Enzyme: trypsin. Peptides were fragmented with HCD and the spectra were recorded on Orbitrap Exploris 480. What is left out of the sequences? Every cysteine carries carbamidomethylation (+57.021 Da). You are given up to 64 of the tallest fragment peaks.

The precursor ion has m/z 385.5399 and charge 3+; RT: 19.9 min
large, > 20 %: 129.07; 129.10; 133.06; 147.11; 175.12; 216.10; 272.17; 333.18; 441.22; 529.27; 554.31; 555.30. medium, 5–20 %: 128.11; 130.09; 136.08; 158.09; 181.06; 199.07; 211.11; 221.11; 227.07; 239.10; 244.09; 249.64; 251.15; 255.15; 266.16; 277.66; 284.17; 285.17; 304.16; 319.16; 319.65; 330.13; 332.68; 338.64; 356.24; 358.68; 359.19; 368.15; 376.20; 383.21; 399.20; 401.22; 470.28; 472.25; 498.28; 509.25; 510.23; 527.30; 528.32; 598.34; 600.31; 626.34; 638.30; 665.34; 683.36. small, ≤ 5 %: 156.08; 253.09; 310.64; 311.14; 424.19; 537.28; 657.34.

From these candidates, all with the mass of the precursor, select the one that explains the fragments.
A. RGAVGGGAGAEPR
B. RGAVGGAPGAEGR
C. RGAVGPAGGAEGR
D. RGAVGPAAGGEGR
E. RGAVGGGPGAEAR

Option A.

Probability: 99%
What each peak is:
175.12: y1
272.17: y2
401.22: y3
472.25: y4
529.27: y5
600.31: y6
285.17: b3
498.28: b6
249.64: b6^2
555.30: b7
626.34: b8
683.36: b9
158.09: y1-17
255.15: y2-17
383.21: y3-18
333.18: b9-18^2
470.28: a6
598.34: a8
129.07: GA internal